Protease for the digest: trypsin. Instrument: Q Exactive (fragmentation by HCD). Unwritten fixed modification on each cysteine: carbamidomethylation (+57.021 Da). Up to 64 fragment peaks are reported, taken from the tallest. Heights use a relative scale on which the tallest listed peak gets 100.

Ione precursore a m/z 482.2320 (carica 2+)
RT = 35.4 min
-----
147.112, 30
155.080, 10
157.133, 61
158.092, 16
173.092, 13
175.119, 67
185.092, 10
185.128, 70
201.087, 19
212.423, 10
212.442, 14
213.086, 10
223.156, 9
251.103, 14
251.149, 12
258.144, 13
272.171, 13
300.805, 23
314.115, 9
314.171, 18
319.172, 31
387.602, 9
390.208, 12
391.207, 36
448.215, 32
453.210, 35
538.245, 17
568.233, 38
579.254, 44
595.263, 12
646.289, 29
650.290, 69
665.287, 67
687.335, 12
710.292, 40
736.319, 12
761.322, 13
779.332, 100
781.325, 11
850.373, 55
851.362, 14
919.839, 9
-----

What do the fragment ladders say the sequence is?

The uncharged mass of the precursor at m/z 482.2320 (2+) is 962.449 Da.

Series: y; read from: C-terminus; start: water plus a proton (19.018):
y1 175.119: +156.101 = R
y3 319.172: +144.053 = a gap, perhaps G + S
y4 448.215: +129.043 = E
y5 579.254: +131.039 = M
y6 650.290: +71.036 = A
y7 779.332: +129.042 = E
y8 850.373: +71.041 = A
End of the y ladder to MH+: 113.08 = L/I

b series, read from the N-terminus, starting from a proton (1.007):
b2 185.128: +184.121 = a gap, perhaps A + L/I
b3 314.171: +129.043 = E

Partial sequence: LAEAME{144.053}R. Leu and Ile weigh the same, so both are written L.

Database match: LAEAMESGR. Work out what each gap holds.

SG accounts for the 144.053 gap (calc. 144.053).
Total: 962.449 Da calculated, 962.449 Da from the precursor.

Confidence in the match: very high, 99%
Assigned peaks: 157.133 -> a2; 158.092 -> y1-NH3; 173.092 -> AE-CO internal; 175.119 -> y1; 185.128 -> b2; 201.087 -> AE internal; 314.171 -> b3; 319.172 -> y3; 448.215 -> y4; 579.254 -> y5; 650.290 -> y6; 761.322 -> y7-H2O; 779.332 -> y7; 850.373 -> y8
Probable co-eluting peptide: RYAM[Oxidation]GDAPDYDR, 3+, precursor 482.54. Ions: 391.207 -> b3; 453.210 -> y3; 538.245 -> b4; 568.233 -> y4; 595.263 -> b5; 665.287 -> y5; 710.292 -> b6; 781.325 -> b7